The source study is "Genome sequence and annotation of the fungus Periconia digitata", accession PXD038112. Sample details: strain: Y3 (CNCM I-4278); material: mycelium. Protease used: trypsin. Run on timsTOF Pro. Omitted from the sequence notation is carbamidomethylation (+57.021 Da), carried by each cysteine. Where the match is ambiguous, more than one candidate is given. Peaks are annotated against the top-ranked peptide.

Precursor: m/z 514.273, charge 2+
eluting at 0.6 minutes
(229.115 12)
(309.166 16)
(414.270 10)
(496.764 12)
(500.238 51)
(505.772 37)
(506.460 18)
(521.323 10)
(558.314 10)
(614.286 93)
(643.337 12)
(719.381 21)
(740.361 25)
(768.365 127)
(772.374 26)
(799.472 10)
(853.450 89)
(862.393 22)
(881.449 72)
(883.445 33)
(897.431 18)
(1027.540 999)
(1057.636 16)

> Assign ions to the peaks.
* 414.270 = y4
* 643.337 = y6 +DN
* 772.374 = y7 +E
* 500.238 = b4
* 614.286 = b5 +N
* 768.365 = b7 +PG
* 881.449 = b8 +I
* 740.361 = a7
* 853.450 = a8
* 505.772 = p-NH3++

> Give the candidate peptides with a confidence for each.
VREDNPGIK - firm, 99%

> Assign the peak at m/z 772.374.
That peak, m/z 772.374, is y7: the last 7 residues (EDNPGIK), charge 1+.